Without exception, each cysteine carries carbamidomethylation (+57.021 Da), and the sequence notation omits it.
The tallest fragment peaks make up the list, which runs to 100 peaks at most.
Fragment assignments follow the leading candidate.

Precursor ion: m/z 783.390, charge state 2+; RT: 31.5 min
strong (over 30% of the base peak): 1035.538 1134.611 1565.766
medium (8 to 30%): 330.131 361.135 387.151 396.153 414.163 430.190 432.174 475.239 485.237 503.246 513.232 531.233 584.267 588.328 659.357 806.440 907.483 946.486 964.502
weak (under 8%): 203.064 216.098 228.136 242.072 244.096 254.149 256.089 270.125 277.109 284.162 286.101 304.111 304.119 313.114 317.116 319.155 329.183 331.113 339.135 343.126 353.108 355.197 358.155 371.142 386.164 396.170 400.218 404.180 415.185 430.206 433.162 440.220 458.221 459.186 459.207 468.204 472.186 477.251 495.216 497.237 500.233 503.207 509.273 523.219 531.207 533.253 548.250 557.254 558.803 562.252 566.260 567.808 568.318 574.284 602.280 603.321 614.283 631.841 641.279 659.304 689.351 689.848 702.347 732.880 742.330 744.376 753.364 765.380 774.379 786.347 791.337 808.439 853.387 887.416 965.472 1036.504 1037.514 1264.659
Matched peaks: 475.239 [y3 +YHR], 588.328 [y4 +I], 659.357 [y5 +A], 806.440 [y6 +F], 907.483 [y7 +T], 964.502 [y8 +G], 1035.538 [y9 +A], 1134.611 [y10 +V], 567.808 [y10^2], 603.321 [y11^2 +A], 631.841 [y12^2 +G], 689.351 [y13^2 +D], 304.111 [b3 +TSD], 361.135 [b4 +G], 432.174 [b5 +A], 531.233 [b6 +V], 602.280 [b7 +A], 659.304 [b8 +G], 458.221 [y3-17], 946.486 [y8-18], 509.273 [y9-18^2], 558.803 [y10-18^2], 286.101 [b3-18], 343.126 [b4-18], 414.163 [b5-18], 513.232 [b6-18], 584.267 [b7-18], 641.279 [b8-18], 742.330 [b9-18], 404.180 [a5], 503.246 [a6], 574.284 [a7], 774.379 [precursor-18^2], 1565.766 [precursor], 228.136 [int GAV], 329.183 [int VAGT]
Top candidate: TSDGAVAGTFAIYHR
Match confidence: 99%
Alternative assignments: none
PTMs: none | Intensity explained: 66% | Source protein: Sensory/regulatory protein RpfC (CCNA_02752, A0A0H3CD08) | Location: 126-140 | Taxon: Caulobacter vibrioides | Precursor neutral mass: 1564.765 Da | Residues whose order the peaks leave open: T1-S2, Y13-R15

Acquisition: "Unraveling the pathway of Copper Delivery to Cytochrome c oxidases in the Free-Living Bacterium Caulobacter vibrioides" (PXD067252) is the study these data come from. This one is from Caulobacter vibrioides NA1000. The proteins had been digested by trypsin. Tandem mass spectra were obtained on timsTOF Pro.